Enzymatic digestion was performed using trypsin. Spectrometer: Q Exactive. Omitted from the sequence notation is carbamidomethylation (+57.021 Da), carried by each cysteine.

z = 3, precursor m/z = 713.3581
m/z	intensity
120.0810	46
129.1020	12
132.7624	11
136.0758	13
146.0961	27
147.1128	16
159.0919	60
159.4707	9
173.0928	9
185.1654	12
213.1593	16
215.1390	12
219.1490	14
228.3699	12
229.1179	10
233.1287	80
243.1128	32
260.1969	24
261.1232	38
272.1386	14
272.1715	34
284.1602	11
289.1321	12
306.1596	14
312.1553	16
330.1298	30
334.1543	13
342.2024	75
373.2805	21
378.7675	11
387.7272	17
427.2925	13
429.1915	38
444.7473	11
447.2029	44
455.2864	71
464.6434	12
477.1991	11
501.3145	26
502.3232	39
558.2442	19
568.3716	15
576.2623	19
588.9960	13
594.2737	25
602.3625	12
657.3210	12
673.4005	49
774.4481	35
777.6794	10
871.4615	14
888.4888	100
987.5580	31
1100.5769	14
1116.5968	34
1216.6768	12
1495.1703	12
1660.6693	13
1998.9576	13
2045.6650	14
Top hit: [Delta:H(2)C(2)]-FSWFVDDVEVNTATTKPR
Confidence: highly likely
Calculated monoisotopic mass: 2137.0480 Da
Share of listed intensity explained: 59%
Backbone bonds with an ion: 11 of 17
Neutral mass: 2137.052 Da
Marked peaks:
  272.1715 y2
  501.3145 y4
  602.3625 y5
  673.4005 y6
  774.4481 y7
  387.7272 y7(2+)
  888.4888 y8
  444.7473 y8(2+)
  987.5580 y9
  1116.5968 y10
  261.1232 b2
  447.2029 b3
  594.2737 b4
  871.4615 y8-NH3
  243.1128 b2-H2O
  429.1915 b3-H2O
  576.2623 b4-H2O
  146.0961 a1
  233.1287 a2
  173.0928 internal TA
  229.1179 internal VE
  306.1596 internal WF-CO
  330.1298 internal VDD
  334.1543 internal WF
  477.1991 internal FVDD
  120.0810 F immonium
  159.0919 W immonium